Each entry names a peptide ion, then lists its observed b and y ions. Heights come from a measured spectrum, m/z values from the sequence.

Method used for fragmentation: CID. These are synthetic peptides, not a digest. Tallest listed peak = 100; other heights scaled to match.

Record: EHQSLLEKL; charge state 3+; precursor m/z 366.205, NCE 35
132.102 4 y1
134.058 1 b2(2+)
195.123 1 y3(2+)
198.087 1 b3(2+)
251.665 30 y4(2+)
260.197 2 y2
298.145 36 b5(2+)
308.207 4 y5(2+)
351.723 11 y6(2+)
354.687 44 b6(2+)
389.239 40 y3
395.167 1 b3
415.753 2 y7(2+)
482.199 18 b4
484.282 2 y8(2+)
502.324 100 y4
595.283 13 b5
615.408 1 y5
708.367 1 b6
837.410 1 b7

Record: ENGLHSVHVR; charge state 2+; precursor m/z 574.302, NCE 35
175.119 9 y1
244.093 2 b2
274.187 12 y2
276.132 1 b5(2+)
299.177 1 y5(2+)
301.114 10 b3
367.706 46 y6(2+)
369.182 4 b7(2+)
411.246 45 y3
414.198 6 b4
424.248 6 y7(2+)
437.712 1 b8(2+)
452.759 45 y8(2+)
487.246 3 b9(2+)
509.781 85 y9(2+)
510.315 85 y4
551.257 31 b5
597.347 100 y5
638.289 11 b6
734.406 96 y6
737.358 13 b7
847.490 6 y7
874.417 8 b8
904.511 8 y8
973.485 17 b9
1018.554 1 y9

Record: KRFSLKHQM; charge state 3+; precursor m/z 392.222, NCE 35
143.105 1 b2(2+)
150.058 6 y1
208.092 1 y3(2+)
260.156 10 b4(2+)
272.139 1 y4(2+)
278.117 5 y2
285.203 1 b2
316.698 2 b5(2+)
328.681 1 y5(2+)
372.197 5 y6(2+)
380.745 100 b6(2+)
415.176 3 y3
432.272 14 b3
445.731 2 y7(2+)
449.275 9 b7(2+)
513.304 11 b8(2+)
519.304 1 b4
523.782 5 y8(2+)
543.271 3 y4
632.388 2 b5
656.355 1 y5
743.387 2 y6
760.483 3 b6
897.542 1 b7

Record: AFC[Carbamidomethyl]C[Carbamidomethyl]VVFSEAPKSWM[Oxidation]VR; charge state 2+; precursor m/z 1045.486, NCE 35
379.143 5 b3
421.223 3 y3
539.174 3 b4
560.284 2 y9(2+)
607.302 5 y4
638.242 12 b5
677.335 3 y11(2+)
694.334 18 y5
726.869 6 y12(2+)
737.311 19 b6
742.339 2 b13(2+)
776.403 6 y13(2+)
822.429 5 y6
835.379 1 b14(2+)
856.418 20 y14(2+)
884.379 14 b7
908.896 3 b15(2+)
919.482 100 y7
936.434 20 y15(2+)
958.431 2 b16(2+)
971.411 7 b8
990.519 44 y8
1009.968 8 y16(2+)
1100.454 8 b9
1119.562 21 y9
1171.491 20 b10
1206.594 49 y10
1268.544 1 b11
1353.662 65 y11
1396.639 1 b12
1452.730 32 y12
1483.671 6 b13
1551.799 5 y13
1669.750 3 b14
1711.829 3 y14
1816.786 1 b15
1915.854 5 b16

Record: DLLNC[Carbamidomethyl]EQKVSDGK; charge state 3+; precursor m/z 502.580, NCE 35
147.113 1 y1
204.134 2 y2
229.118 13 b2
253.134 1 y5(2+)
317.182 1 y6(2+)
319.161 1 y3
342.202 4 b3
381.211 1 y7(2+)
406.193 3 y4
445.733 2 y8(2+)
456.245 2 b4
505.262 1 y5
525.748 5 y9(2+)
550.774 2 b9(2+)
582.769 26 y10(2+)
594.290 1 b10(2+)
616.276 1 b5
633.357 1 y6
639.311 100 y11(2+)
651.803 2 b11(2+)
680.314 1 b12(2+)
695.853 1 y12(2+)
745.319 1 b6
761.415 1 y7
873.377 1 b7
890.458 1 y8
1001.472 1 b8
1050.488 1 y9
1100.541 1 b9

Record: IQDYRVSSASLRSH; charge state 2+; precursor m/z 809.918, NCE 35
242.150 1 b2
243.109 1 y2
357.177 2 b3
379.201 1 y7(2+)
399.210 1 y3
431.725 1 b7(2+)
472.251 1 y9(2+)
475.241 1 b8(2+)
510.759 3 b9(2+)
512.294 2 y4
520.240 1 b4
550.302 4 y10(2+)
554.275 3 b10(2+)
599.326 2 y5
631.834 100 y11(2+)
670.363 1 y6
676.341 5 b5
688.868 18 b12(2+)
689.347 18 y12(2+)
732.384 20 b13(2+)
753.376 4 y13(2+)
757.395 4 y7
775.410 5 b6
844.427 5 y8
862.442 1 b7
943.496 6 y9
949.474 1 b8
1020.511 2 b9
1107.543 2 b10
1220.627 1 b11
1262.660 1 y11
1376.728 1 b12
1463.760 4 b13

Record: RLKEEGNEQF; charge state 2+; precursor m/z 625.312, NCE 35
270.192 18 b2
294.145 9 y2
328.690 1 b5(2+)
357.201 2 b6(2+)
398.287 18 b3
414.222 5 b7(2+)
423.187 2 y3
478.743 11 b8(2+)
527.330 24 b4
537.230 1 y4
542.773 100 b9(2+)
594.252 17 y5
656.373 29 b5
713.394 9 b6
723.294 6 y6
827.437 22 b7
852.337 3 y7
956.480 55 b8
980.432 3 y8
1084.538 3 b9
1093.516 1 y9

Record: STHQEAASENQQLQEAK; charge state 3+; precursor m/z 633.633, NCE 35
218.150 19 y2
238.129 1 y4(2+)
326.146 2 b3
327.646 1 b6(2+)
347.193 52 y3
358.701 4 y6(2+)
363.164 4 b7(2+)
406.680 4 b8(2+)
422.730 8 y7(2+)
454.204 5 b4
471.202 31 b9(2+)
475.251 74 y4
479.751 40 y8(2+)
528.223 29 b10(2+)
544.273 8 y9(2+)
583.247 40 b5
587.789 31 y10(2+)
588.335 93 y5
592.252 86 b11(2+)
623.307 16 y11(2+)
654.284 15 b6
656.282 60 b12(2+)
658.826 4 y12(2+)
716.394 74 y6
723.347 2 y13(2+)
725.321 49 b7
776.853 100 b14(2+)
787.376 4 y14(2+)
812.353 20 b8
841.374 86 b15(2+)
844.452 27 y7
855.906 2 y15(2+)
906.430 1 y16(2+)
941.396 39 b9
958.495 26 y8
1055.439 9 b10
1087.538 3 y9
1174.570 3 y10
1183.497 6 b11
1424.640 1 b13

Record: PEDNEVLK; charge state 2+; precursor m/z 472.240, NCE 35
147.113 8 y1
227.103 21 b2
260.197 14 y2
342.130 15 b3
359.193 13 y6(2+)
359.265 13 y3
456.173 4 b4
488.308 3 y4
585.215 13 b5
602.351 17 y5
684.284 14 b6
717.378 100 y6
797.368 9 b7
846.420 54 y7

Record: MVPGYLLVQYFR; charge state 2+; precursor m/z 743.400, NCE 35
231.116 1 b2
322.187 2 y2
328.169 1 b3
385.190 1 b4
413.235 2 y6(2+)
485.251 5 y3
548.254 4 b5
551.308 1 y8(2+)
613.309 6 y4
628.345 100 y10(2+)
661.338 4 b6
677.880 4 y11(2+)
712.378 13 y5
774.422 5 b7
825.462 5 y6
873.490 5 b8
938.546 5 y7
1001.549 5 b9
1101.609 1 y8
1158.631 1 y9
1164.612 2 b10
1255.683 7 y10
1311.681 3 b11
1354.752 1 y11

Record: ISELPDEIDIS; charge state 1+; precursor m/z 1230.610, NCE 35
443.250 2 b4
447.245 1 y4
540.303 7 b5
576.288 1 y5
655.330 7 b6
691.314 1 y6
784.372 28 b7
788.367 55 y7
897.456 37 b8
901.451 14 y8
1012.483 57 b9
1030.494 4 y9
1117.526 1 y10
1125.567 100 b10

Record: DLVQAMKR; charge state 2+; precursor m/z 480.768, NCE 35
175.119 13 y1
229.118 44 b2
253.149 1 y4(2+)
303.214 13 y2
317.179 12 y5(2+)
328.187 12 b3
366.713 72 y6(2+)
423.255 66 y7(2+)
434.254 22 y3
456.245 10 b4
505.292 57 y4
527.282 16 b5
633.350 100 y5
658.323 6 b6
732.419 40 y6
786.418 3 b7
845.503 1 y7

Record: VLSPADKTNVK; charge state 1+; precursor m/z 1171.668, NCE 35
360.224 1 y3
461.272 8 y4
468.282 1 b5
583.309 5 b6
589.367 35 y5
704.394 11 y6
711.404 10 b7
775.431 3 y7
812.451 21 b8
872.484 54 y8
926.494 26 b9
959.516 37 y9
1025.563 100 b10
1072.600 3 y10

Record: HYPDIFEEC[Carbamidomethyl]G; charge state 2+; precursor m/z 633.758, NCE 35
236.070 12 y2
301.130 2 b2
313.650 1 b5(2+)
365.113 10 y3
387.184 1 b6(2+)
398.182 1 b3
451.706 3 b7(2+)
494.155 10 y4
513.209 3 b4
516.227 22 b8(2+)
596.242 100 b9(2+)
626.293 20 b5
641.224 9 y5
754.308 4 y6
773.362 27 b6
869.335 1 y7
902.404 31 b7
966.387 1 y8
1031.447 42 b8
1129.451 6 y9